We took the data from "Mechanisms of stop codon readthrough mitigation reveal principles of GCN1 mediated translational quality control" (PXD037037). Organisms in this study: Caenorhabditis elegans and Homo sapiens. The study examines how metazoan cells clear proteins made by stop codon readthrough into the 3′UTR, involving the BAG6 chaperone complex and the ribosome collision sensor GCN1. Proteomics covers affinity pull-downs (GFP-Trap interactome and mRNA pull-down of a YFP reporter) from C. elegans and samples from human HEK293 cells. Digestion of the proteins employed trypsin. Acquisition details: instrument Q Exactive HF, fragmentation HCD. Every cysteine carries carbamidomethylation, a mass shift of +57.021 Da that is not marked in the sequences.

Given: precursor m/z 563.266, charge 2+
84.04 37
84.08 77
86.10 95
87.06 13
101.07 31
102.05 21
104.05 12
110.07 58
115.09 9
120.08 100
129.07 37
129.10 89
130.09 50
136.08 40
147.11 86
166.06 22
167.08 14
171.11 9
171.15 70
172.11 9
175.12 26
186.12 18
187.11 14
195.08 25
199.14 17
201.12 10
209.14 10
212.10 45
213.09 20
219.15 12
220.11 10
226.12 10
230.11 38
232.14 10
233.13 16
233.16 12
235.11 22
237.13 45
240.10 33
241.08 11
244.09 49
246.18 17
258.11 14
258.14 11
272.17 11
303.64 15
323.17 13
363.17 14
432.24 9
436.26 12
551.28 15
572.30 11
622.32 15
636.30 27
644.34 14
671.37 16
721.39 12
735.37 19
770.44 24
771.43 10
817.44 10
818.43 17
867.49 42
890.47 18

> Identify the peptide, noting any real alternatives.
AGDFVNM[Oxidation]VEK, confident, 99%

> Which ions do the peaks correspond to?
y1 +K	147.11
y5	636.30
y6 +V	735.37
b2 +AG	129.07
b3 +D	244.09
y1-H2O	129.10
y1-NH3	130.09
y2-H2O	258.14
y5-CH4SO	572.30
y6-CH4SO	671.37
a2	101.07
E-H2O immonium	84.04
K-NH3 immonium	84.08
N immonium	87.06
E immonium	102.05
M immonium	104.05
F immonium	120.08